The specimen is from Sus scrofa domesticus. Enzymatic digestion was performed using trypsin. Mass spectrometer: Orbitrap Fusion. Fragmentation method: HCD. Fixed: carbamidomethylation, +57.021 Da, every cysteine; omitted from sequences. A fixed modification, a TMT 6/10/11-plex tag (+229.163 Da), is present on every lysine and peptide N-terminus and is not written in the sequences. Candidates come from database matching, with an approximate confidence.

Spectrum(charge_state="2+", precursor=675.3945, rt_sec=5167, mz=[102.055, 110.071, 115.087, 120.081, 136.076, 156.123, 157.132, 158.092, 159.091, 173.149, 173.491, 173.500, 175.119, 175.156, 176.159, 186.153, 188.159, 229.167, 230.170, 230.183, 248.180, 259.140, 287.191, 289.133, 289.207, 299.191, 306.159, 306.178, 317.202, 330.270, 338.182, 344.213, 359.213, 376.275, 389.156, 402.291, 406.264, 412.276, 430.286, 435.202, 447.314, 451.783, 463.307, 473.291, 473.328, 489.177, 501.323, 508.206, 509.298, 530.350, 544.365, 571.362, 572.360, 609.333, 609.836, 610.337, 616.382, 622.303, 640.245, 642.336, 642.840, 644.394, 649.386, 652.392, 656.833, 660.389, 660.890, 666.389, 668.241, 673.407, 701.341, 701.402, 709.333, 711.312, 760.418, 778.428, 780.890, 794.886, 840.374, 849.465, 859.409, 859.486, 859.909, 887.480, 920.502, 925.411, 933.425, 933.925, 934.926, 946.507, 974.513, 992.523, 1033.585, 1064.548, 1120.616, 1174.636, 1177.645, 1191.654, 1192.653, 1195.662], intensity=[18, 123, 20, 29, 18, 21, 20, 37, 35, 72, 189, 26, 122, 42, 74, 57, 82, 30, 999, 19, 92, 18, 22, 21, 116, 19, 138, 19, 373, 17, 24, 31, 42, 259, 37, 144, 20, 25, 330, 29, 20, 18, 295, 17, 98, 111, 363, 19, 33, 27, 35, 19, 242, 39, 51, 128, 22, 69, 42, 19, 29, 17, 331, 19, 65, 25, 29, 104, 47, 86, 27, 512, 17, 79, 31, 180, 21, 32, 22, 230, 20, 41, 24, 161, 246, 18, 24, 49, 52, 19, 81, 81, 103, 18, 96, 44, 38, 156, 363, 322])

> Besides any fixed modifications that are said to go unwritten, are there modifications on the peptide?
No, none.

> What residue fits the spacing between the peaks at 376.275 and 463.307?
That is a gap of 87.032, so it matches serine (S) (residue mass 87.032).

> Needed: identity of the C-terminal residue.
Lysine [K].

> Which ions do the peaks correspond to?
102.055	immonium E
159.091	immonium W
230.170	intact tag
289.207	a1
317.202	b1
376.275	y1
402.291	a2
412.276	b2-H2O
430.286	b2
463.307	y2
473.328	a3
501.323	b3
544.365	a4
572.360	b4
649.386	y3
666.389	prec-H2O^2
673.407	a5
701.402	b5
760.418	y4-H2O
778.428	y4
849.465	y5
859.486	a6
887.480	b6
920.502	y6
974.513	b7
1033.585	y7

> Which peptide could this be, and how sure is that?
SLAAEWSK
Estimated confidence: firm

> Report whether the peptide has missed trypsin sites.
The peptide contains none.

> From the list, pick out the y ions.
y1, y2, y3, y4, y5, y6 and y7.

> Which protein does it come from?
2,4-dienoyl-CoA reductase [(3E)-enoyl-CoA-producing], mitochondrial (DECR1, A0A4X1UDE2), residues 247 to 254 (shared; other genes: 1).